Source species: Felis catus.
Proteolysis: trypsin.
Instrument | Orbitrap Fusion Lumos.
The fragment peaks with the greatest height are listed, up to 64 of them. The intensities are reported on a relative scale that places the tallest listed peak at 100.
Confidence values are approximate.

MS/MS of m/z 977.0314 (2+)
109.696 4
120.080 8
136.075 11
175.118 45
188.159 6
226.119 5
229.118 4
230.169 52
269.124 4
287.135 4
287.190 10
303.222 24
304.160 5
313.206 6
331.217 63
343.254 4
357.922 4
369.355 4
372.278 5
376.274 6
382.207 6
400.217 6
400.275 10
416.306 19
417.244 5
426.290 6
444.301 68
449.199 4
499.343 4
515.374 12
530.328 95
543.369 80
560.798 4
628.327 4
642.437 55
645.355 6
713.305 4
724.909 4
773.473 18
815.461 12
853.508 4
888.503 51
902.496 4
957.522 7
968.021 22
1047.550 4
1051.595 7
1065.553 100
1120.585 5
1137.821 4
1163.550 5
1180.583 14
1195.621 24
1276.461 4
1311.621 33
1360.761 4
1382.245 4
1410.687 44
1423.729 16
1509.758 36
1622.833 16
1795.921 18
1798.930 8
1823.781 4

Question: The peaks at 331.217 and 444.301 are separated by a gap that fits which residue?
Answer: The gap comes to 113.084. The residue that fits is leucine or isoleucine (L/I), residue mass 113.084.

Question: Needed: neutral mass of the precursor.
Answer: Computed: 1952.048 Da. Method: (m/z − 1.00728) × 2.

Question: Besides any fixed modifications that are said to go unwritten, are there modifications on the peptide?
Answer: Yes, the peptide has a TMT 6/10/11-plex tag on the N-terminus.

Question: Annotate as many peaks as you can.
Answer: 175.118: y1 | 304.160: y2 | 417.244: y3 | 530.328: y4 | 645.355: y5 | 815.461: y7 | 1065.553: y9 | 1180.583: y10 | 1311.621: y11 | 1410.687: y12 | 1509.758: y13 | 1622.833: y14 | 331.217: b1 | 444.301: b2 | 543.369: b3 | 642.437: b4 | 773.473: b5 | 888.503: b6 | 1195.621: b9 | 1423.729: b11 | 287.135: y2-17 | 400.217: y3-17 | 628.327: y5-17 | 1047.550: y9-18 | 1163.550: y10-17 | 426.290: b2-18 | 957.522: b7-18 | 1120.585: b8-18 | 303.222: a1 | 416.306: a2 | 515.374: a3 | 968.021: precursor-18^2+ | 229.118: int ID | 449.199: int YGID | 136.075: Y immonium | 230.169: cleaved tag

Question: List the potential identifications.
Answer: [+229.1629]-TIVVMDSYGIDLLER
Match probability: 99%

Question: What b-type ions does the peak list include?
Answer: b1, b2, b3, b4, b5, b6, b9 and b11.